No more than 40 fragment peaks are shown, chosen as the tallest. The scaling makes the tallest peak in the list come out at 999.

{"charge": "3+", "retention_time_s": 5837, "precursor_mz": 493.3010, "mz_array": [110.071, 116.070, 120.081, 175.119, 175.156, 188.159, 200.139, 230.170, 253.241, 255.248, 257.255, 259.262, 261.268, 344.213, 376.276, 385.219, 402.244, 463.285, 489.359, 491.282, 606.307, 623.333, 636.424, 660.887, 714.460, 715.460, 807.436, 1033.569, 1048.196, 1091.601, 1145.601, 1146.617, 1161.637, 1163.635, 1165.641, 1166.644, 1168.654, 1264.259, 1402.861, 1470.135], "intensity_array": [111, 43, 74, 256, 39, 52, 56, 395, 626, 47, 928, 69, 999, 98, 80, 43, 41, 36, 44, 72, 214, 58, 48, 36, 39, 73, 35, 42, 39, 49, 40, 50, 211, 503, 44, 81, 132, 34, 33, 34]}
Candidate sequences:
1) (tmt)-NFDK(tmt)LNIR	highly likely, 90%
Chemical formula: C61[13C]8H114N16[15N]2O17
Theoretical neutral mass: 1476.8818 Da
Matched intensity: 21%
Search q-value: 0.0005
Protein: Dyskerin-like domain-containing protein (MGAL_10B092275A, A0A8B6CMR2)
Species: Mytilus galloprovincialis
Stretches of unproven order: K4-L5, N6-I7
Fragment matches:
120.081 → imm(F)
175.119 → y1
230.170 → intact tag
344.213 → b1
385.219 → y3-NH3
402.244 → y3
463.285 → a2
491.282 → b2
606.307 → b3

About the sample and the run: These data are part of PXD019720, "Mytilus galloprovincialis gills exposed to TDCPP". Sample species: Mytilus galloprovincialis. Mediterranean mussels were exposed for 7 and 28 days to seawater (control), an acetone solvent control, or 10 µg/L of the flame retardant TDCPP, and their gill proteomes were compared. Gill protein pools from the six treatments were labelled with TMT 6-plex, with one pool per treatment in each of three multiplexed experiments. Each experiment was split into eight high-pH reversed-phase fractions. Sample details: run type: fraction series; material: gills; mixed conditions: control, solvent control (acetone) and TDCPP 10 µg/L at 7 and 28 days; extract: high pH reversed-phase peptide fraction; fraction: fraction 7. Proteolysis was carried out with trypsin. Tandem mass spectra were obtained on LTQ Orbitrap Elite.